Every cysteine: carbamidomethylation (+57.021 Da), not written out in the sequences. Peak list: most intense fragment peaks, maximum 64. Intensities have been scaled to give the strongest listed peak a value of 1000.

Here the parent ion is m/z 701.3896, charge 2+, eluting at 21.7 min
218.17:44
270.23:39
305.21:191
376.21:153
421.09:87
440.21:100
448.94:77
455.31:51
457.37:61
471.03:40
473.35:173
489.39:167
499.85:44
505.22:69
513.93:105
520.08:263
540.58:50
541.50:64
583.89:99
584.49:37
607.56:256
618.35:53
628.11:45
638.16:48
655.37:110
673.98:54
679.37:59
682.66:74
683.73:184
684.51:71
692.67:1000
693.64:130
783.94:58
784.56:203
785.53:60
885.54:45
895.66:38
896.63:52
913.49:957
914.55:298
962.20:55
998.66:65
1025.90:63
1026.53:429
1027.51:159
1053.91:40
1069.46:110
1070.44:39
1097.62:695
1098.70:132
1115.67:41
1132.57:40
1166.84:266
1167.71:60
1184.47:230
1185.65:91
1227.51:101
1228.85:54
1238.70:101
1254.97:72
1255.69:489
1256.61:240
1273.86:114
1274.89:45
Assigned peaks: [(218.17, "y2"), (305.21, "y3"), (376.21, "y4"), (489.39, "y5"), (618.35, "y6"), (1132.57, "y11"), (270.23, "b2"), (440.21, "b4"), (541.50, "b5"), (655.37, "b6"), (784.56, "b7"), (913.49, "b8"), (1026.53, "b9"), (513.93, "b9^2"), (1097.62, "b10"), (1255.69, "b12"), (1115.67, "y11-17"), (1238.70, "b12-17"), (885.54, "a8"), (998.66, "a9"), (692.67, "prec-18^2"), (785.53, "b7 isotope"), (914.55, "b8 isotope"), (1027.51, "b9 isotope"), (1098.70, "b10 isotope"), (1256.61, "b12 isotope")]
Sequence: RLGITNEEIASAK
Match confidence: secure, 99%
Competing matches: -
PTMs: none
Elemental formula: C59H104N18O21
Monoisotopic mass: 1400.7623 Da
Precursor error: +1.6 ppm
Explained intensity: 63%
Order not shown by the fragments: R1-L2, G3-I4

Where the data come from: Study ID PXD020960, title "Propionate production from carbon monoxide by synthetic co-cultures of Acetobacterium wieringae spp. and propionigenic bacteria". Species in the dataset: Acetobacterium wieringae and Anaerotignum neopropionicum DSM 3847. Sample conditions: strain: Acetobacterium wieringae strain JM + Anaerotignum neopropionicum DSM 3847; material: cell pellet; treatment: carbon monoxide with 20 mM acetate; medium: basal medium with 1 mM formate, 0.1 g/L yeast extract, 20 mM acetate, CO/N2/CO2 (50:30:20) headspace; time: day 15; extract: SDS lysate, in-gel trypsin digest; fraction: gel slice 3. The digestion used trypsin. Fragmentation was carried out by CID, with LTQ Orbitrap as the instrument. Expect fragment mass errors of up to 0.5 m/z.